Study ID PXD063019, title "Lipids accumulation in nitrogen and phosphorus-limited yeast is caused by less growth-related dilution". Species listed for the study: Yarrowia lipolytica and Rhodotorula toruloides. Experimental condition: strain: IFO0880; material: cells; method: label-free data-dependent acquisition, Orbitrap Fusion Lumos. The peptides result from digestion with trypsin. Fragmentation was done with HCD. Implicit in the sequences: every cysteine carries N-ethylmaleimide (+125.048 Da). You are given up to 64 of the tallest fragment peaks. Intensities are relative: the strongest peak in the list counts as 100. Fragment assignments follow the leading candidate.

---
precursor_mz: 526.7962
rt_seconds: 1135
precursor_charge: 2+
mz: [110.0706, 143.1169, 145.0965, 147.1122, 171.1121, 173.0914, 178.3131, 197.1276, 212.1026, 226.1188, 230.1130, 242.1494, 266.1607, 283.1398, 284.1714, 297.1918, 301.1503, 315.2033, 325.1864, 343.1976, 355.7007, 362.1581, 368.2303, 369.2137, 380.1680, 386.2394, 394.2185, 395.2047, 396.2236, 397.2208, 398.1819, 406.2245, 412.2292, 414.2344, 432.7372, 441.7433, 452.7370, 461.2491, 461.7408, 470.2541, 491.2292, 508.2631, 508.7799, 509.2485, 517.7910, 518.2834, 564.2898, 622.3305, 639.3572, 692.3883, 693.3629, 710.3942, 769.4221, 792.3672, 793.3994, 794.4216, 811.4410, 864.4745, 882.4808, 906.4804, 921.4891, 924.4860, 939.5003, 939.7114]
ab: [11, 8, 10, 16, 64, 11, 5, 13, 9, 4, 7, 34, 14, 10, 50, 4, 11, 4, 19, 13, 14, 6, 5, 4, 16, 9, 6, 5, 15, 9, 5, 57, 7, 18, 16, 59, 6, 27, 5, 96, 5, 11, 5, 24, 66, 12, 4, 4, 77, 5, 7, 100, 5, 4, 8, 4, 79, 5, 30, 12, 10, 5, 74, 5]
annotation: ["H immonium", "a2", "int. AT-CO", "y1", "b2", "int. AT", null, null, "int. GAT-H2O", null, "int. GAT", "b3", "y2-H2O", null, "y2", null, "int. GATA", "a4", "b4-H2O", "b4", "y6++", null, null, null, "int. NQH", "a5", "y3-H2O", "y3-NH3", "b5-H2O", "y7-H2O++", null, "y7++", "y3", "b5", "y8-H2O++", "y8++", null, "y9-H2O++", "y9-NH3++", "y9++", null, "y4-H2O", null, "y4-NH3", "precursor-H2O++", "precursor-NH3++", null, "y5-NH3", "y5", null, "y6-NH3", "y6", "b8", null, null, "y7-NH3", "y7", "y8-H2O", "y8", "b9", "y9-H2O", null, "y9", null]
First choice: LGATAINQHK (0.99)
PTMs: none; Elemental formula: C45H77N15O14; Precursor mass error: +0.4 ppm; Bond coverage: 8 of 9; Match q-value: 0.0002; Observed mass: 1051.578 Da